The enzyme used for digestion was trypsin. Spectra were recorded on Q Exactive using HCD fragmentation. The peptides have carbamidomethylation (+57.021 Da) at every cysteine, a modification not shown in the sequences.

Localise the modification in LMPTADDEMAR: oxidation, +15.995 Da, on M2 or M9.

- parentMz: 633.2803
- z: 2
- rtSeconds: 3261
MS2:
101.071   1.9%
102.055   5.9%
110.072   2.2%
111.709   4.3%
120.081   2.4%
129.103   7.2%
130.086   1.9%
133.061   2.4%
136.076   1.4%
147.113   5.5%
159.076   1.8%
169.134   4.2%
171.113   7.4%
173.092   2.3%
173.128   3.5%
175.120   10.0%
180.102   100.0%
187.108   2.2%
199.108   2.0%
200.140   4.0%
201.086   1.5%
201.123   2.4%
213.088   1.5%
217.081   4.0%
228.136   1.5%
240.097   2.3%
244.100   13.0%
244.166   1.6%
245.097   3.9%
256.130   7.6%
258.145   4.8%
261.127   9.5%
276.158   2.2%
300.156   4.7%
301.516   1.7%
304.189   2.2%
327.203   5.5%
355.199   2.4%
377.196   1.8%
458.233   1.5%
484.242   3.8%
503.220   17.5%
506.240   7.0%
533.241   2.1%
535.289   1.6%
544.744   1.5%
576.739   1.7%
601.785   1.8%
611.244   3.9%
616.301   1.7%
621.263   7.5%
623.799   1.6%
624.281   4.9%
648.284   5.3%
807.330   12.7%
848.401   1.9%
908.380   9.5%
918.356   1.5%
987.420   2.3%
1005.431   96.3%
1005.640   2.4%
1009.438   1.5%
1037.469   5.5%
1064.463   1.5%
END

Evidence: y9(2+) at 503.220, y7 at 807.330 and y9 at 1005.431. Fits M2. Does not fit M9. M2 is the site: LM[+15.9949]PTADDEMAR.

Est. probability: 0.99
Peak identities: 1005.431 = y9 | 503.220 = y9(2+) | 807.330 = y7 | 175.120 = y1 | 261.127 = b2 | 908.380 = y8 | 621.263 = y5 | 171.113 = internal PT-CO | 506.240 = y4 | 102.055 = imm. E | 624.281 = precursor-H2O(2+) | 245.097 = internal M[+15.9949]P | 173.092 = internal TA | 987.420 = y9-H2O | 199.108 = internal PT | 377.196 = y3 | 576.739 = y10(2+)